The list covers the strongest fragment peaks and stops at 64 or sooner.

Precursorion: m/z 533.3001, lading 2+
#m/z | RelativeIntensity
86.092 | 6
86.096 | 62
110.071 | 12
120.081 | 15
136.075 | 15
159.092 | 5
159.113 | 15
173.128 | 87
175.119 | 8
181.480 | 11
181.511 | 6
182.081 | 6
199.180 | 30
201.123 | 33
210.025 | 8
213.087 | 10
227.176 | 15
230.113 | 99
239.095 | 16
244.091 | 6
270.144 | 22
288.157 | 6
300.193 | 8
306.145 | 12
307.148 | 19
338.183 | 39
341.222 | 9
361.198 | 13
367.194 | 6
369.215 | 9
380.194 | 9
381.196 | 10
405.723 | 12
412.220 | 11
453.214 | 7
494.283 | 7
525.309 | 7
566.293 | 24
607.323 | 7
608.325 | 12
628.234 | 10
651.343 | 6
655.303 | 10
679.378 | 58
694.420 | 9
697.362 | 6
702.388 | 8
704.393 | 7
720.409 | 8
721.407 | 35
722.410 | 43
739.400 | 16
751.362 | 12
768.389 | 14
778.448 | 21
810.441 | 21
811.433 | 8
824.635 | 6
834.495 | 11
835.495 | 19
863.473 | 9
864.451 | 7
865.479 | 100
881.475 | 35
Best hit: SLSVLLDYR
ID confidence: almost certain
Could also be: none close
Modifications: none
Chemical formula: C48H80N12O15
Monoisotopic mass: 1064.5866 Da
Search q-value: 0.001
Protein match: Cell division cycle and apoptosis regulator protein 1 (CCAR1, Q8IX12)
Organism: Homo sapiens
Precursor neutral mass: 1064.586 Da
Labelled peaks: 86.096 [L/I immonium], 136.075 [Y immonium], 173.128 [a2], 175.119 [y1], 199.180 [internal LL-CO], 201.123 [b2], 227.176 [internal LL], 270.144 [b3-H2O], 288.157 [b3], 300.193 [internal LSV], 338.183 [y2], 369.215 [b4-H2O], 453.214 [y3], 566.293 [y4], 679.378 [y5], 778.448 [y6], 865.479 [y7]

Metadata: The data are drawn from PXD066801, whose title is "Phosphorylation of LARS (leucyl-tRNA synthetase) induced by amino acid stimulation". Species of origin: Homo sapiens. Experimental condition: strain: HEK293T; material: cells; genotype: overexpression of FLAG-tagged LARS; extract: anti-FLAG affinity purification, in-gel digest of LARS band. Digestion protease: trypsin. The experiment used Orbitrap Eclipse as its mass spectrometer.